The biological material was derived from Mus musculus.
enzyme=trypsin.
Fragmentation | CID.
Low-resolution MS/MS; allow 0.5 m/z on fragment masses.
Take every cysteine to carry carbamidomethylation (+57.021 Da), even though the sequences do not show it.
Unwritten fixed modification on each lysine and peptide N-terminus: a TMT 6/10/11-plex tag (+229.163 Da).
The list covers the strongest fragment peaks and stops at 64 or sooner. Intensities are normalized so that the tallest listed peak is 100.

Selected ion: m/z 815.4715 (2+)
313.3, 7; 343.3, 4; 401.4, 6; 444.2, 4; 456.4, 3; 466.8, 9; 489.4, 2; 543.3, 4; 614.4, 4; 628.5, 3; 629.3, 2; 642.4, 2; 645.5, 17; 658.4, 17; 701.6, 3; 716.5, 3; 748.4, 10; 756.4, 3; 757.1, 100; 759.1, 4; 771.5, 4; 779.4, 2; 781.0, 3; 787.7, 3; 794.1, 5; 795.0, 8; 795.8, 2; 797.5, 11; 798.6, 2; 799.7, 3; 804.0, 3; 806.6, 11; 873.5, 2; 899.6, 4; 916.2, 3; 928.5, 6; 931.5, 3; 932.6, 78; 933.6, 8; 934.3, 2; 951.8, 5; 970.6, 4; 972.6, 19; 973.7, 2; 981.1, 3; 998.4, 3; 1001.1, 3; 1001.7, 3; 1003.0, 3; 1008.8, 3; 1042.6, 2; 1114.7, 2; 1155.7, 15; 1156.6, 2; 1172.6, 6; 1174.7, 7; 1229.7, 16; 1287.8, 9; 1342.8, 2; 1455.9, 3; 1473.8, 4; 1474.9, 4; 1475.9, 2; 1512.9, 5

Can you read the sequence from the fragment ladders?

The precursor m/z of 815.4715 at charge 2+ translates to a neutral mass of 1628.928 Da.

y ladder (C-terminus first), start = water + proton (19.018):
y? 401.4: +382.4 = a stretch of undetermined residues
y? 972.6: +571.2 = a stretch of undetermined residues
y? 1174.7: +202.1 = possibly A + M, or D + S, or T + T (order not shown)
y? 1287.8: +113.1 = L/I
What is left from the last y ion to MH+: 342.1 = L/I with the terminal +229.16

Series: b; read from: N-terminus; start: a proton (1.007):
b1 343.3: +342.3 = L/I with the terminal +229.16
b2 456.4: +113.1 = L/I
b3 543.3: +86.9 = S
b4 658.4: +115.1 = D
b6 873.5: +215.1 = possibly N + T, or Q + S (order not shown)
b7 1001.7: +128.2 = Q
b8 1114.7: +113.0 = L/I
b9 1229.7: +115.0 = D
b10 1342.8: +113.1 = L/I
b11 1455.9: +113.1 = L/I
Whole peptide (MH+, less water) minus the last b ion: 156.0 = R

What the steps support is LLSD<gap 215.1>QLDLLR; they leave the rest open. I and L are not distinguished.

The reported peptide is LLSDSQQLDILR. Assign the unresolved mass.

Gap 215.1 -> SQ (215.091)
The peptide's calculated mass is 1628.930 Da.

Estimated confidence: 99%
Identified fragments:
| m/z | ion |
|---|---|
| 401.4 | y3 |
| 972.6 | y8 |
| 1174.7 | y10 |
| 1287.8 | y11 |
| 343.3 | b1 |
| 456.4 | b2 |
| 543.3 | b3 |
| 658.4 | b4 |
| 873.5 | b6 |
| 1001.7 | b7 |
| 1114.7 | b8 |
| 1229.7 | b9 |
| 1342.8 | b10 |
| 1455.9 | b11 |
| 806.6 | prec-H2O(2+) |